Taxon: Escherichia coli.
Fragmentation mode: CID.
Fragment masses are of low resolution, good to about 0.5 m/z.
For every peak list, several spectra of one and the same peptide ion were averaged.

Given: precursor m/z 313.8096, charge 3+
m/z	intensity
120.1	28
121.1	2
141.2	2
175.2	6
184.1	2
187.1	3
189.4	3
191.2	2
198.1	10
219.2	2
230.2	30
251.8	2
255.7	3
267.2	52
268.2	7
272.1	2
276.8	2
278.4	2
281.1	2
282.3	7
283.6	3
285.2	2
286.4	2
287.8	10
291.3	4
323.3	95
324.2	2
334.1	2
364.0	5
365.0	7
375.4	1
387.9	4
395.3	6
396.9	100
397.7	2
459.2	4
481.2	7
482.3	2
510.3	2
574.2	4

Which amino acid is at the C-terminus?
The residue is arginine (R).

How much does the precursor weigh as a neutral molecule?
The neutral mass is 938.407 Da, from (m/z − 1.00728) × 3.

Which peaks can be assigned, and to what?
[(175.2, "y1 +R"), (459.2, "y3 +M[Oxidation]H"), (230.2, "y3^2"), (574.2, "y4 +D"), (287.8, "y4^2"), (323.3, "y5^2 +A"), (396.9, "y6^2 +F"), (481.2, "b4"), (267.2, "a2"), (120.1, "immonium F"), (482.3, "b4+i")]

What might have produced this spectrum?
FFADM[Oxidation]HR
Reliability: almost certain, 99%

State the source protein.
Oxygen-insensitive NAD(P)H nitroreductase (nfsB, P38489), residues 123 to 129.

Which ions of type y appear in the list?
y1, y3, y4, y5 and y6.

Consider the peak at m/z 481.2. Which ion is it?
m/z 481.2 represents b4, namely the first 4 residues (FFAD), charge 1+.